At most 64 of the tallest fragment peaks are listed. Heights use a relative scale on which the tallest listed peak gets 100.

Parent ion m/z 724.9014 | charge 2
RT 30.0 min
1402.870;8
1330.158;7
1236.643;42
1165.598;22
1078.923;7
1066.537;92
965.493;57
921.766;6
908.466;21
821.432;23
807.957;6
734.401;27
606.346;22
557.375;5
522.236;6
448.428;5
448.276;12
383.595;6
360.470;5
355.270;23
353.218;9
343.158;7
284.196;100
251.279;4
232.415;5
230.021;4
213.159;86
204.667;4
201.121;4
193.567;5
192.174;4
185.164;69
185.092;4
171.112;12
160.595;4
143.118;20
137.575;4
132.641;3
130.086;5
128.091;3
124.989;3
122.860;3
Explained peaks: y1-NH3 = 130.086 | internal VA-CO = 143.118 | internal VA = 171.112 | a2 = 185.164 | internal VT = 201.121 | b2 = 213.159 | b3 = 284.196 | y4 = 448.276 | y6 = 606.346 | y8 = 734.401 | y9 = 821.432 | y10 = 908.466 | y11 = 965.493 | y12 = 1066.537 | y13 = 1165.598 | y14 = 1236.643
Interpretation: IVAVTGSSGAGTTTVK
Match probability: 0.99
Modifications: none; Formula: C61H109N17O23; Theoretical neutral mass: 1447.7882 Da; Backbone bonds with an ion: 9 of 15; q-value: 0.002; Organism: Candidatus Thiodictyon; Residues whose order the peaks leave open: I1-V2, G9-A10, G11-T12, T13-K16

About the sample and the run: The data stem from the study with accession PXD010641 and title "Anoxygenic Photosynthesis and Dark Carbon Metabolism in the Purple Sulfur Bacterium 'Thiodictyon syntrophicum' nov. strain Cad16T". Sample organism: Candidatus Thiodictyon syntrophicum str. Cad16. Sample details: strain: Cad16T; genome: GCA_002813775.1; material: cells from in situ dialysis bag culture; medium: autotrophic Pfennig's medium II; setting: Lake Cadagno chemocline, in situ. Proteolytic enzyme: trypsin. Fragmentation: HCD; instrument: Q Exactive.